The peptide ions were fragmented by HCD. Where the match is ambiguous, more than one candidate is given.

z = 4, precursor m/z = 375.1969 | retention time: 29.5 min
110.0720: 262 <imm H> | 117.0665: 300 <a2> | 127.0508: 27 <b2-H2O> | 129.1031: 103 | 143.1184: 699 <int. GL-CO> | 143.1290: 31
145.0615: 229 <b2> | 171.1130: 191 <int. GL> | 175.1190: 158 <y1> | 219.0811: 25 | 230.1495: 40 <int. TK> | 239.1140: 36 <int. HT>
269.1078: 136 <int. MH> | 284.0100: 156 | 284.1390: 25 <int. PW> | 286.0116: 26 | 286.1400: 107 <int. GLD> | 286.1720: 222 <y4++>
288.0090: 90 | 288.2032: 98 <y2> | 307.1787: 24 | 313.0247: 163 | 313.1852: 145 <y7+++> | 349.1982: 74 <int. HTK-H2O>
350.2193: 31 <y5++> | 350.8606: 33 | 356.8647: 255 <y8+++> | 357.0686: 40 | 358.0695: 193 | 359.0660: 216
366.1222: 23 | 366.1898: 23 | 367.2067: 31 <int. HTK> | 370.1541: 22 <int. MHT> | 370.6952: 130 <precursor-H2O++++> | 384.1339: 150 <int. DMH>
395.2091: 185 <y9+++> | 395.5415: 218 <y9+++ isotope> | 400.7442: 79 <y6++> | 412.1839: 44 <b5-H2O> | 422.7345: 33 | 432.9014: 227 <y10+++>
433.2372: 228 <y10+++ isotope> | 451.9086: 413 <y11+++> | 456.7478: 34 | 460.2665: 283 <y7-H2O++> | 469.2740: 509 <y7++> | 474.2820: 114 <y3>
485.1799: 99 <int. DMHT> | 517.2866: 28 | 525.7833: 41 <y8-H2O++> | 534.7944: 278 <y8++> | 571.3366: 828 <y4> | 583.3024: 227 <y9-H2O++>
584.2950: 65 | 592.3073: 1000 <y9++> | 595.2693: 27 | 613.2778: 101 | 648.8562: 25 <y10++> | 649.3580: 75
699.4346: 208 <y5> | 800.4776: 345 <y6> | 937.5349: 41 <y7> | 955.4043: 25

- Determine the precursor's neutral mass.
  That works out to 1496.758 Da: (m/z − 1.00728) × 4.

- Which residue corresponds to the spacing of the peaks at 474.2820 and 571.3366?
  They sit 97.0546 apart, and that matches proline (P) (residue mass 97.0528).

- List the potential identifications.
  #1 GSGLDMHTKPWIR (confidence 0.99)

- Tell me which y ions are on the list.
  y1, y2, y3, y4, y5, y6, y7, y8, y9, y10 and y11.

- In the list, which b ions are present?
  b2.

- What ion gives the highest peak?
  Identity of m/z 592.3073: y9++ - the last 9 residues (DMHTKPWIR), charge 2+.